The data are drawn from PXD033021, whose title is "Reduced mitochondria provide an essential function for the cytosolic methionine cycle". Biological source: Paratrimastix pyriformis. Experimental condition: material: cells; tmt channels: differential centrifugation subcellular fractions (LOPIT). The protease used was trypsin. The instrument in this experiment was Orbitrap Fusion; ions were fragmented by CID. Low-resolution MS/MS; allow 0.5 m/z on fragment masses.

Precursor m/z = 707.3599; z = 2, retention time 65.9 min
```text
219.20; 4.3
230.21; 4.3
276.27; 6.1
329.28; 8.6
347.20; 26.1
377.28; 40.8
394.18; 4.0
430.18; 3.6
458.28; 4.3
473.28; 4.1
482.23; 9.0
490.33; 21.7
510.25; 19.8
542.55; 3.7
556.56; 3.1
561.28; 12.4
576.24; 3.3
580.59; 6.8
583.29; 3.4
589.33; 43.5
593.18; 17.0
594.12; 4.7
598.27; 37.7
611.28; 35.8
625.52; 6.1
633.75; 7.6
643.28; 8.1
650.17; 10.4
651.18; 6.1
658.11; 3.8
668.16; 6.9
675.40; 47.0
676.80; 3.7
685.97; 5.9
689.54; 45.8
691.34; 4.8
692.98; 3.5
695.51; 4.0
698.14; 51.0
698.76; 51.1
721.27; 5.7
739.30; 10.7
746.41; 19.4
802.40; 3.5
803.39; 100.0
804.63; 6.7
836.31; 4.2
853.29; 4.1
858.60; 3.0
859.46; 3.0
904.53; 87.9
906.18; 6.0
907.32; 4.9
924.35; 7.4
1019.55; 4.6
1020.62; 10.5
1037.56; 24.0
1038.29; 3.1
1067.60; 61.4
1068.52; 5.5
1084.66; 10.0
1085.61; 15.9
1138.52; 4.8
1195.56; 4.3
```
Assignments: 276.27 = y2 +TR | 377.28 = y3 +T | 490.33 = y4 +L | 561.28 = y5 +A | 675.40 = y6 +N | 746.41 = y7 +A | 803.39 = y8 +G | 904.53 = y9 +T | 1067.60 = y10 +Y | 1195.56 = y11 +Q | 598.27 = y11 2+ | 219.20 = b2 +FA | 347.20 = b3 +Q | 510.25 = b4 +Y | 611.28 = b5 +T | 739.30 = b7 +GA | 853.29 = b8 +N | 924.35 = b9 +A | 1037.56 = b10 +L | 1138.52 = b11 +T | 473.28 = y4-NH3 | 589.33 = y11-H2O 2+ | 593.18 = b5-H2O | 650.17 = b6-H2O | 721.27 = b7-H2O | 836.31 = b8-NH3 | 1019.55 = b10-H2O | 1020.62 = b10-NH3 | 482.23 = a4 | 583.29 = a5 | 329.28 = b3-H2O or y6-H2O 2+ | 698.76 = p-H2O 2+ | 594.12 = b5-H2O isotope | 1068.52 = y10 isotope
ID: FAQYTGANALTTR
Reliability: 99%
PTMs: none
Elemental formula: C62H96N18O20
Mass error: +0.3 ppm
Matched intensity: 75%
Bonds covered: 10 of 12
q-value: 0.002
Source protein: Small ribosomal subunit protein uS2 (PAPYR_6278, A0ABQ8UFG5)
Protein positions: 401-413
Protein's organism: Paratrimastix pyriformis
Order not fixed by the main ion series: F1-A2, T12-R13